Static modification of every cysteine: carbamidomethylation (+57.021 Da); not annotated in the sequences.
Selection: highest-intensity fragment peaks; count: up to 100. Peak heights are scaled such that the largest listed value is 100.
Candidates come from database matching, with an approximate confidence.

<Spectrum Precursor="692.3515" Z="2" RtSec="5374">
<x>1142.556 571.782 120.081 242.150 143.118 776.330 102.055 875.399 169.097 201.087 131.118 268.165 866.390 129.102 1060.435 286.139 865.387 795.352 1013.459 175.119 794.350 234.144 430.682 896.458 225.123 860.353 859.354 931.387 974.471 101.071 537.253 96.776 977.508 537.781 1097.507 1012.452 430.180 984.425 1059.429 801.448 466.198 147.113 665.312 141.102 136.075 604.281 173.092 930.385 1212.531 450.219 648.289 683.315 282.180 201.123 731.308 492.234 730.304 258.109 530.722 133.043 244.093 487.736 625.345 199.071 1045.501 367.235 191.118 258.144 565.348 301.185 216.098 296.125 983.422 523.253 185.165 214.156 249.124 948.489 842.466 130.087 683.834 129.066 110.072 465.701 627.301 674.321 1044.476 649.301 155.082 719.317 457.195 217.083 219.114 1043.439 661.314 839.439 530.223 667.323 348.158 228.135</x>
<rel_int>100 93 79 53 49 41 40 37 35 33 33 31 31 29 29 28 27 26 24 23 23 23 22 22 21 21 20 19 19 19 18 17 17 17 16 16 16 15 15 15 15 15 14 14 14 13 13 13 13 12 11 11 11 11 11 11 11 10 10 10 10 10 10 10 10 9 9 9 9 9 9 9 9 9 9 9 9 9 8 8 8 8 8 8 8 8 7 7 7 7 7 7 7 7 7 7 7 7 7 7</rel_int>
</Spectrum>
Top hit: LQPAVVGDEHYR (prob. 99%)
Elemental formula: C61H94N18O19 | Theoretical neutral mass: 1382.6943 Da | Mass error: -4.2 ppm | Share of listed intensity explained: 33% | Backbone bonds with an ion: 8 of 11 | Termini: one end was not made by the enzyme | Residues whose order the peaks leave open: L1-Q2, E9-Y11
Fragment ions:
immonium Q	101.071
immonium E	102.055
immonium H	110.072
immonium Y	136.075
y1	175.119
a2	214.156
b2-NH3	225.123
b2	242.150
int(PAV)	268.165
int(PAVV)	367.235
y8++	487.736
y9++	523.253
y10++	571.782
y4	604.281
y11-NH3++	627.301
p-NH3++	683.834
y5	719.317
y6	776.330
y7	875.399
y8	974.471
y9	1045.501
y10	1142.556

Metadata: Conditions of this sample: organism: Synechococcus; treatment: cyanophage infection. Proteolysis was carried out with trypsin. Instrument: Q Exactive (fragmentation by HCD).